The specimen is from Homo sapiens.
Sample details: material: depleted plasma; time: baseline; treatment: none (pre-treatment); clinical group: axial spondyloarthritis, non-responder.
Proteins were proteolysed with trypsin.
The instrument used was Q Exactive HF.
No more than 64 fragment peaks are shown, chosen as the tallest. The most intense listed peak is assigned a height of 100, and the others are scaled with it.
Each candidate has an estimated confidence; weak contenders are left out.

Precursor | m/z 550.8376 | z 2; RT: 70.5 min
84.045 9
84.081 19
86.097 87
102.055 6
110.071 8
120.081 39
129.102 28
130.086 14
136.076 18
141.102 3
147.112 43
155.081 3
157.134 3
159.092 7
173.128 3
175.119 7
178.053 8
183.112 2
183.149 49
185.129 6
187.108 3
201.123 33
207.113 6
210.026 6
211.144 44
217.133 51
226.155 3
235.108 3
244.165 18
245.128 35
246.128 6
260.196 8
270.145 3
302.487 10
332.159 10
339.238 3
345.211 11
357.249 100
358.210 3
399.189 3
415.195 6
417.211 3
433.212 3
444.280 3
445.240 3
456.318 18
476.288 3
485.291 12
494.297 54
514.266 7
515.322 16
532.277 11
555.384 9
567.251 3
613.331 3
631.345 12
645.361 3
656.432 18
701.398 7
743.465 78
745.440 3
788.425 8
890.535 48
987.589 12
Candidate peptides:
1) LPFSTVVPLK, 0.99
Modifications: none | Formula: C54H89N11O13 | Calculated monoisotopic mass: 1099.6641 Da | Explained intensity: 81% | Bond coverage: 9 of 9 | Source protein: Beta-2-glycoprotein 1 (APOH, P02749) | Location: 29-38 | Neutral mass: 1099.661 Da | Specificity: one end was not made by the enzyme
What each peak is:
84.045 9 ?
84.081 19 imm K-NH3
86.097 87 imm L/I
102.055 6 ?
110.071 8 ?
120.081 39 imm F
129.102 28 y1-H2O
130.086 14 y1-NH3
136.076 18 ?
141.102 3 ?
147.112 43 y1
155.081 3 ?
157.134 3 ?
159.092 7 ?
173.128 3 int. TV-CO
175.119 7 ?
178.053 8 ?
183.112 2 int. TV-H2O
183.149 49 a2
185.129 6 ?
187.108 3 ?
201.123 33 int. TV
207.113 6 int. FS-CO
210.026 6 ?
211.144 44 b2
217.133 51 int. PF-CO
226.155 3 ?
235.108 3 int. FS
244.165 18 ?
245.128 35 int. PF
246.128 6 ?
260.196 8 y2
270.145 3 ?
302.487 10 ?
332.159 10 int. PFS
339.238 3 y3-H2O
345.211 11 ?
357.249 100 y3
358.210 3 b3
399.189 3 ?
415.195 6 ?
417.211 3 ?
433.212 3 ?
444.280 3 ?
445.240 3 b4
456.318 18 y4
476.288 3 ?
485.291 12 y9-H2O++
494.297 54 y9++
514.266 7 ?
515.322 16 ?
532.277 11 int. PFSTV
555.384 9 y5
567.251 3 ?
613.331 3 ?
631.345 12 int. PFSTVV
645.361 3 b6
656.432 18 y6
701.398 7 ?
743.465 78 y7
745.440 3 ?
788.425 8 ?
890.535 48 y8
987.589 12 y9